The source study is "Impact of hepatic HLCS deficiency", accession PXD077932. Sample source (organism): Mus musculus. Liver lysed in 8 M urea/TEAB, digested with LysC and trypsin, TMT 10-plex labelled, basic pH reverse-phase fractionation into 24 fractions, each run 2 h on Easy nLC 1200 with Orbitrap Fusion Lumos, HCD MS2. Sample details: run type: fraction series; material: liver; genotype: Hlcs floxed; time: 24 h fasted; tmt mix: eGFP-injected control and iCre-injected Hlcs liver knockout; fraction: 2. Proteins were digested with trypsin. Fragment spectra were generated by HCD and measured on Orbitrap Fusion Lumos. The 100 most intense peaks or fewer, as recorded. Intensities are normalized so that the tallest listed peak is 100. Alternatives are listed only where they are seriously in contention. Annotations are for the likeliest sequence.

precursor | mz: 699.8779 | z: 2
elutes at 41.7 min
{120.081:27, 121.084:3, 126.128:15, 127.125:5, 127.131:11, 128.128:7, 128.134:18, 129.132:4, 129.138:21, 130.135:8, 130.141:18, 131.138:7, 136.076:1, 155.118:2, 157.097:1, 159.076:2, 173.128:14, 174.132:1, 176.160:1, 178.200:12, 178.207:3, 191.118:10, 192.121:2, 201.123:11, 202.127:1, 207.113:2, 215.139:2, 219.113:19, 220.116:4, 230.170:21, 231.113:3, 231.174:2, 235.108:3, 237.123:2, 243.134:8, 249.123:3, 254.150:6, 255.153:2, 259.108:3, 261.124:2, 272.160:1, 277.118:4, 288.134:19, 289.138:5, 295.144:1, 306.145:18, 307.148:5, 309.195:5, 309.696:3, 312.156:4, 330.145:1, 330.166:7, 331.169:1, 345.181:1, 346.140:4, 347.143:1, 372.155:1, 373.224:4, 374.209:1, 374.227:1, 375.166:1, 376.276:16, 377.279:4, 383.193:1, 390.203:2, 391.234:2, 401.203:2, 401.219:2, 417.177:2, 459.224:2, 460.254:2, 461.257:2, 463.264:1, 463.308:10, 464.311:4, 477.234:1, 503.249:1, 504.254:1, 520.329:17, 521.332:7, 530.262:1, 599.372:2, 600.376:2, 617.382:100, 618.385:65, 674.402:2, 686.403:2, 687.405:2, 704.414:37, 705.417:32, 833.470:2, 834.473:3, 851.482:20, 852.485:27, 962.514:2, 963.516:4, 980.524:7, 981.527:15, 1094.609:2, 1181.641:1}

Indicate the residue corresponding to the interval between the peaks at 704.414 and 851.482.
Observed difference: 147.068. Matching residue: phenylalanine (F). Residue mass: 147.068.

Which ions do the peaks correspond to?
376.28 y1 +K[+229.1629], 463.31 y2 +S, 520.33 y3 +G, 617.38 y4 +P, 704.41 y5 +S, 851.48 y6 +F, 980.52 y7 +E, 219.11 b2 +FA, 306.15 b3 +S, 599.37 y4-18, 686.40 y5-18, 833.47 y6-18, 962.51 y7-18, 288.13 b3-18, 401.22 b4-18, 530.26 b5-18, 191.12 a2, 159.08 int AS, 173.13 int SL-28, 201.12 int SL, 207.11 int FS-28, 215.14 int LE-28, 235.11 int FS, 243.13 int LE, 249.12 int EF-28, 254.15 int ASL-18, 259.11 int EF-18, 272.16 int ASL, 277.12 int EF, 312.16 int SLE-18, 330.17 int SLE, 390.20 int LEF, 401.20 int ASLE, 477.23 int SLEF, 120.08 F immonium, 230.17 whole tag, 126.13 reporter ion, 127.13 reporter ion, 127.13 reporter ion, 128.13 reporter ion, 128.13 reporter ion, 129.13 reporter ion, 129.14 reporter ion, 130.14 reporter ion, 130.14 reporter ion, 131.14 reporter ion, 121.08 F immonium+i, 174.13 int SL-28+i, 192.12 a2+i, 202.13 int SL+i, 220.12 b2+i, 231.17 whole tag+i, 255.15 int ASL-18+i, 289.14 b3-18+i, 307.15 b3+i, 331.17 int SLE+i, 377.28 y1+i, 464.31 y2+i, 521.33 y3+i, 618.39 y4+i, 687.41 y5-18+i, 705.42 y5+i

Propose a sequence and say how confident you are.
FASLEFSPGSK[+229.1629]
Probability: 99%

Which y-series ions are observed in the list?
y1, y2, y3, y4, y5, y6 and y7.

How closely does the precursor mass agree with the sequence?
The error is +1.3 ppm relative to the theoretical m/z of 699.8770.

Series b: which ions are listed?
b2 and b3.

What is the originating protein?
ER membrane protein complex subunit 1 (Emc1, Q8C7X2), residues 43 to 53.